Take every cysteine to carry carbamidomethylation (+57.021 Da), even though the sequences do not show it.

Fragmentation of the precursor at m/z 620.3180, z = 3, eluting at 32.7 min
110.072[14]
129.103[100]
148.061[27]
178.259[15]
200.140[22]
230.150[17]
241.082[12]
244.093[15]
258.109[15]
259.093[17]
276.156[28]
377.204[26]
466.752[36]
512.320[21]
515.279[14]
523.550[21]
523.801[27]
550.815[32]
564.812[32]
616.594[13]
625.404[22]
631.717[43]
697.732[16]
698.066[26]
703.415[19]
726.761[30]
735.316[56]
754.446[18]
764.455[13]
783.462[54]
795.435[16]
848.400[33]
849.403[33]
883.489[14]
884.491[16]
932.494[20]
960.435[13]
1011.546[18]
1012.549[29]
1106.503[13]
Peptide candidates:
1) AKIAQLEEQLDNETKE - 0.99
Modified residues: none; Theoretical neutral mass: 1857.9320 Da; Mass error: +0.1 ppm; Matched intensity: 32%; Precursor neutral mass: 1857.932 Da; Order taken from the database: A1-K2, I3-Q5, D11-E13
Fragment ions: 735.316 (y6); 849.403 (y7 iso1); 848.400 (y7); 276.156 (y2); 148.061 (y1); 377.204 (y3); 625.404 (b6); 200.140 (b2); 512.320 (b5); 754.446 (b7); 1011.546 (b9); 883.489 (b8)

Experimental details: In terms of species, the sample is from Homo sapiens. HA/SBP-tagged ACAD10 affinity-purified from HepG2 lysate with anti-HA or streptavidin beads; S-Trap digestion with trypsin/LysC; nano-LC reversed-phase C18 gradient; Orbitrap Fusion Lumos DDA with HCD, Orbitrap MS1/MS2; Proteome Discoverer Sequest search. Recorded for this sample: material: cell lysate affinity pull-down; extract: anti-HA pull-down. Note that the data were acquired on Orbitrap Fusion Lumos with HCD fragmentation.